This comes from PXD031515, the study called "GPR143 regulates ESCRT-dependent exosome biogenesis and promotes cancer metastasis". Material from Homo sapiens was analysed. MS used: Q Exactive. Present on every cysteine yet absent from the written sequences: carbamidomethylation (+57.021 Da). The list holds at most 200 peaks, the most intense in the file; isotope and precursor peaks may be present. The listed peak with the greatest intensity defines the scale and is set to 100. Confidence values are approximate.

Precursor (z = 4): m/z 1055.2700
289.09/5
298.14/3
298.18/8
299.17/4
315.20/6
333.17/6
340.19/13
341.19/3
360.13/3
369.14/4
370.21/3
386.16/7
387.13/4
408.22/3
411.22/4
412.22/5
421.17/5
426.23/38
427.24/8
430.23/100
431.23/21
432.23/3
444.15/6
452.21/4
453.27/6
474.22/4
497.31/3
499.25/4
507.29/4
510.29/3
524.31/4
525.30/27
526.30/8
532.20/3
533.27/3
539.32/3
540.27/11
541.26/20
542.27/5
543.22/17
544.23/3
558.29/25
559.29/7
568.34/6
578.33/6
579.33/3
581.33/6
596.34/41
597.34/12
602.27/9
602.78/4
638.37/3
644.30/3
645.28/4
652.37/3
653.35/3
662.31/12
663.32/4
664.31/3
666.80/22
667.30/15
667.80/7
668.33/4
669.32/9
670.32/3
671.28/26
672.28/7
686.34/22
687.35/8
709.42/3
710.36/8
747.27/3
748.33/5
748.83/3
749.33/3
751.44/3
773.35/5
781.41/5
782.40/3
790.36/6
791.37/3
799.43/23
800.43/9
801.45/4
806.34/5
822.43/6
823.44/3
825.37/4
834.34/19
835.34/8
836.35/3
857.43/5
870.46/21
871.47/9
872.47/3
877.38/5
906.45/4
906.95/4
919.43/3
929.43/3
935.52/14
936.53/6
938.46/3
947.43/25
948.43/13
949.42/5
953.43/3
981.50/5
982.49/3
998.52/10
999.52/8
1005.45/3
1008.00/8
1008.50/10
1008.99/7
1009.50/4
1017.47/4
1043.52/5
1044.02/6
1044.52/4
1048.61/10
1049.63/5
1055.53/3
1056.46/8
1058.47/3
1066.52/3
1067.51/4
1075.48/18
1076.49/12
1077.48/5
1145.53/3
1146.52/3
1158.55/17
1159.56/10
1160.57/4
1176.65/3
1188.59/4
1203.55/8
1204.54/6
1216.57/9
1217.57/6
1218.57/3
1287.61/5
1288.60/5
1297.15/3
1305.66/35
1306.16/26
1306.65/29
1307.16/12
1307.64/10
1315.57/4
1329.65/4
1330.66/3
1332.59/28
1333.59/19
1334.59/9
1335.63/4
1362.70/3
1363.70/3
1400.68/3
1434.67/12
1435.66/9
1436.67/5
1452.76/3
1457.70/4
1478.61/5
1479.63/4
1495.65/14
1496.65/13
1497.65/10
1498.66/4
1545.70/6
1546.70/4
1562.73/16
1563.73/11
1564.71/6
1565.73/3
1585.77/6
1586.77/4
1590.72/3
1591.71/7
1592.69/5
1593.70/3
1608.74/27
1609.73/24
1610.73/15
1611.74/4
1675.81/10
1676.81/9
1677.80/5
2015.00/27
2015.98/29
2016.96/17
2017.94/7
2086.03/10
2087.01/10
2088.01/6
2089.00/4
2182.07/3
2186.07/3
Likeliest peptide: GPECVQYLQQEYLPSLQVAPEIIQEFCQALQQPDAK
Certainty: 0.99
Next best: none
Chemical formula: C187H289N47O60S2 | Error: +1.4 ppm | Organism: Homo sapiens | Observed mass: 4217.051 Da | Residues the ladder does not order: G1-C4, P14-V18, P20-I22, E25-F26, D34-K36
Marked peaks: 289.09 is CQ internal, 298.14 is APE internal, 298.18 is LPS internal, 299.17 is QVA internal, 333.17 is y3, 340.19 is PEI internal, 341.19 is PEI internal M+1, 360.13 is CQA internal, 370.21 is LQQ internal, 386.16 is QQE internal, 387.13 is PEC internal, 411.22 is APEI internal, 412.22 is y4-H2O, 421.17 is QEY internal, 426.23 is PSLQ internal, 427.24 is PSLQ internal M+1, 430.23 is y4, 431.23 is y4 M+1, 432.23 is y4 M+2, 444.15 is b4, 453.27 is PEII internal, 499.25 is LQQE internal, 525.30 is PSLQV internal, 526.30 is PSLQV internal M+1, 533.27 is QYLQ internal, 540.27 is y5-H2O, 541.26 is y5-NH3, 542.27 is y5-NH3 M+1, 543.22 is b5, 544.23 is b5 M+1, 558.29 is y5, 559.29 is y5 M+1, 581.33 is PEIIQ internal, 596.34 is PSLQVA internal, 597.34 is PSLQVA internal M+1, 644.30 is y11-H2O++, 668.33 is y6-H2O, 669.32 is y6-NH3, 670.32 is y6-NH3 M+1, 671.28 is b6, 672.28 is b6 M+1, 686.34 is y6, 687.35 is y6 M+1, 710.36 is PEIIQE internal, 773.35 is y13-NH3++, 799.43 is y7, 800.43 is y7 M+1, 801.45 is y7 M+2, 806.34 is a7, 834.34 is b7, 835.34 is b7 M+1, 836.35 is b7 M+2, 870.46 is y8, 871.47 is y8 M+1, 872.47 is y8 M+2, 919.43 is a8, 929.43 is b8-H2O, 947.43 is b8, 948.43 is b8 M+1, 949.42 is b8 M+2, 981.50 is y9-NH3, 982.49 is y9-NH3 M+1, 998.52 is y9, 999.52 is y9 M+1, 1008.00 is y17++, 1008.50 is y17++ M+1, 1008.99 is y17++ M+2, 1009.50 is y17++ M+3, 1043.52 is y18++, 1044.02 is y18++ M+1, 1044.52 is y18++ M+2, 1058.47 is b9-NH3, 1075.48 is b9, 1076.49 is b9 M+1, 1077.48 is b9 M+2, 1158.55 is y10, 1159.56 is y10 M+1, 1160.57 is y10 M+2, 1203.55 is b10, 1204.54 is b10 M+1, 1287.61 is y11-H2O, 1288.60 is y11-NH3, 1297.15 is y23-NH3++, 1315.57 is b11-NH3, 1332.59 is b11, 1333.59 is b11 M+1, 1334.59 is b11 M+2, 1434.67 is y12, 1435.66 is y12 M+1, 1436.67 is y12 M+2, 1478.61 is b12-NH3, 1479.63 is b12-NH3 M+1, 1495.65 is b12, 1496.65 is b12 M+1, 1497.65 is b12 M+2, 1498.66 is b12 M+3, 1545.70 is y13-NH3, 1546.70 is y13-NH3 M+1, 1562.73 is y13, 1563.73 is y13 M+1, 1564.71 is y13 M+2, 1565.73 is y13 M+3, 1590.72 is b13-H2O, 1591.71 is b13-NH3, 1592.69 is b13-NH3 M+1, 1593.70 is b13-NH3 M+2, 1608.74 is b13, 1609.73 is b13 M+1, 1610.73 is b13 M+2, 1611.74 is b13 M+3, 1675.81 is y14, 1676.81 is y14 M+1, 1677.80 is y14 M+2, 2015.00 is y17, 2015.98 is y17 M+1, 2016.96 is y17 M+2, 2017.94 is y17 M+3, 2086.03 is y18, 2087.01 is y18 M+1, 2088.01 is y18 M+2, 2089.00 is y18 M+3, 2186.07 is b19-H2O